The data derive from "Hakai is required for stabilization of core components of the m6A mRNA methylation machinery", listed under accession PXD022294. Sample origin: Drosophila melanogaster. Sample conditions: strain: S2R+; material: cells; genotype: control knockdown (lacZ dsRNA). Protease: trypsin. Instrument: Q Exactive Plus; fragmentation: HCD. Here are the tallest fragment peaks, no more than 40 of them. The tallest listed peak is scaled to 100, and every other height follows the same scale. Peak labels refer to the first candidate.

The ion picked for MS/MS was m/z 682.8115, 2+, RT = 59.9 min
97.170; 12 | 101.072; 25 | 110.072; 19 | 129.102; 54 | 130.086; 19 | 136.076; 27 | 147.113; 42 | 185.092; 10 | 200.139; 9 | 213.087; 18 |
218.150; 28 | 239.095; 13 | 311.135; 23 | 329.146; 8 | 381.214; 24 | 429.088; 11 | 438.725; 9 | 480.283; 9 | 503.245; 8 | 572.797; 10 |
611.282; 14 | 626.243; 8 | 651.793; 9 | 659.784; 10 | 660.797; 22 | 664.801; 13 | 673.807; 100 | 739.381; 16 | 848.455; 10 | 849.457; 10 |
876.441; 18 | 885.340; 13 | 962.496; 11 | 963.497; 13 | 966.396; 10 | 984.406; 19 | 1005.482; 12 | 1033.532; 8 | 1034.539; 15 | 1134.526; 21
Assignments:
147.113 → y1 +K
218.150 → y2 +A
381.214 → y3 +Y
480.283 → y4 +V
739.381 → y6 +MQ
876.441 → y7 +H
438.725 → y7(2+)
1005.482 → y8 +E
503.245 → y8(2+)
1134.526 → y9 +E
611.282 → y10(2+) +S
626.243 → b5
885.340 → b7 +MQ
984.406 → b8 +V
129.102 → y1-18
130.086 → y1-17
200.139 → y2-18
213.087 → b2-18
966.396 → b8-18
673.807 → prec-18(2+)
101.072 → immonium Q
110.072 → immonium H
136.076 → immonium Y
Proposed peptide: (ac)-TSEEHMQVYAK
Reliability: high
Monoisotopic mass: 1363.6078 Da
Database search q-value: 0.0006
Source protein: Vinculin (Vinc, O46037)